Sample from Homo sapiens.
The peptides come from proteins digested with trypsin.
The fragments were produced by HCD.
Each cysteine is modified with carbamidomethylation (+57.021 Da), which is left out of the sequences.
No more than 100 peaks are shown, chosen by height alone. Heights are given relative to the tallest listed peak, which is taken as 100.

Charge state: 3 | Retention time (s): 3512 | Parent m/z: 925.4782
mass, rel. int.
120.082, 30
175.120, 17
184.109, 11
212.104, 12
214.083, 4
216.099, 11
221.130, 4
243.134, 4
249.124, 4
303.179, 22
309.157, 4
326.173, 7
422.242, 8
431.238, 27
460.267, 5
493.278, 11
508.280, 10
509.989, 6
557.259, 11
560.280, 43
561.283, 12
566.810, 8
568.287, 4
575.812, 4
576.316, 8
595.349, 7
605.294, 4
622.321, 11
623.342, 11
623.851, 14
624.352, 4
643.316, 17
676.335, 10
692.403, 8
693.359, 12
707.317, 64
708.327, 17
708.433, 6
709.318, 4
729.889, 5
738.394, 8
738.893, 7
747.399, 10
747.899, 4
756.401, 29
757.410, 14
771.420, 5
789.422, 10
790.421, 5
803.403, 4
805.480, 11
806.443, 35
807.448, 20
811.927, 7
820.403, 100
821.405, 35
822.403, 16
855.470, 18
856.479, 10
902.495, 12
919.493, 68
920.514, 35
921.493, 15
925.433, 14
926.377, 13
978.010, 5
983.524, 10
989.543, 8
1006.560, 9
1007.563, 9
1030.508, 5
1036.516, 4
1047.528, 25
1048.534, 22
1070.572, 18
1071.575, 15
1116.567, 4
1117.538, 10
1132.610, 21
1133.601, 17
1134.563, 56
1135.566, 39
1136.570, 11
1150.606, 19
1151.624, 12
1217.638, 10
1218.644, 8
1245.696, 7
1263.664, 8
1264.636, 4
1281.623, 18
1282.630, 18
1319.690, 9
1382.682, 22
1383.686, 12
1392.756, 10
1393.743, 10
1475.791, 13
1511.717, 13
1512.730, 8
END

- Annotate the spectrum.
  imm. F	120.08
y1+	175.12
a2+	184.11
b2+	212.10
internal SQ	216.10
internal TF-CO	221.13
internal LE	243.13
internal TF	249.12
y2+	303.18
b3+	309.16
b4+	422.24
y3+	431.24
b5+	493.28
internal PPLAE	508.28
y4+	560.28
y4+ 13C	561.28
internal PLAEAL	595.35
b6-NH3+	605.29
b6+	622.32
y5-CH4SO+	643.32
b7-NH3+	676.34
b7+	693.36
y5+	707.32
y5+ 13C	708.33
y6-CH4SO+	756.40
y6-CH4SO+ 13C	757.41
b8-NH3+	789.42
b8-NH3+ 13C	790.42
b8+	806.44
b8+ 13C	807.45
y6+	820.40
y6+ 13C	821.41
y6+ 13C2	822.40
y7-CH4SO+	855.47
y7-CH4SO+ 13C	856.48
b9-NH3+	902.50
y8-CH4SO+	983.52
b10-NH3+	989.54
b10+	1006.56
b10+ 13C	1007.56
y8-NH3+	1030.51
y8+	1047.53
y8+ 13C	1048.53
y9-NH3+	1117.54
b12-H2O+	1132.61
y9+	1134.56
y9+ 13C	1135.57
y9+ 13C2	1136.57
b12+	1150.61
y10-CH4SO+	1217.64
y10-CH4SO+ 13C	1218.64
b13-H2O+	1245.70
y10+	1281.62
y10+ 13C	1282.63
y11+	1382.68
y11+ 13C	1383.69
b15-H2O+	1475.79
y12+	1511.72
y12+ 13C	1512.73

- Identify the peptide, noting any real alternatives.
    NPPLAEALLSGSLETFSQVLM(ox)EQQR - 99%

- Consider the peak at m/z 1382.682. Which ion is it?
  The ion at m/z 1382.682 is y11+, corresponding to the last 11 residues (TFSQVLMEQQR), charge 1+.

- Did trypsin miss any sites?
  No, none.